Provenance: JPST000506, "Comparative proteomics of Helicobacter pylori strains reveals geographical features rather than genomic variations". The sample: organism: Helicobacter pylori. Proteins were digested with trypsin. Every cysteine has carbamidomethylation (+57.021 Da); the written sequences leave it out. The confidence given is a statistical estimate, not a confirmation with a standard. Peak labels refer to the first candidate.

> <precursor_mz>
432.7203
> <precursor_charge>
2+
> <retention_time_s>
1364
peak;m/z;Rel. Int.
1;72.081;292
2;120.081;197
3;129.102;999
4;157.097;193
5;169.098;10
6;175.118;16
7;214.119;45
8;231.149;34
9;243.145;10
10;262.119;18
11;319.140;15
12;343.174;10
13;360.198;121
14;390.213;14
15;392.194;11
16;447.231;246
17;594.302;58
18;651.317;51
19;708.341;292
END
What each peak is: y1 at 175.12; y4 at 360.20; y5 at 447.23; y6 at 594.30; y7 at 651.32; y8 at 708.34; b2 at 157.10; b3 at 214.12; y4-NH3 at 343.17; a2 at 129.10; int GGF at 262.12; Imm-V at 72.08; Imm-F at 120.08
Leading candidate: GVGGFSGAGR
Probability: 0.99
Modifications: none
Molecular formula: C36H57N13O12
Organism: Helicobacter pylori
Neutral mass: 863.426 Da